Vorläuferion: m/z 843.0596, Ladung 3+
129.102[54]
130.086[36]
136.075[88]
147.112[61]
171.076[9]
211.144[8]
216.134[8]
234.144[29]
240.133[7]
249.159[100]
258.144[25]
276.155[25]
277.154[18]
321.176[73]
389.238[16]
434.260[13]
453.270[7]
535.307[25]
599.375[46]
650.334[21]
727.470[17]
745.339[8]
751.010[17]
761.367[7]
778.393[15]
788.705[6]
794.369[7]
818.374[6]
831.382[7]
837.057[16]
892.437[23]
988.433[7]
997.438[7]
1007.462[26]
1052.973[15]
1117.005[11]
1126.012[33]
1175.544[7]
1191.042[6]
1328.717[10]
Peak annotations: none
Plausible peptides: no confident match
Observed mass: 2526.157 Da

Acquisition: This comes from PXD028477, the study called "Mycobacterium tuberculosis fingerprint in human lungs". Species listed for the study: Homo sapiens and Mycobacterium tuberculosis H37Rv. Sample conditions: material: exhaled breath condensate; extract: total protein, trypsin digest. Digested with trypsin. Instrument | Q Exactive HF-X.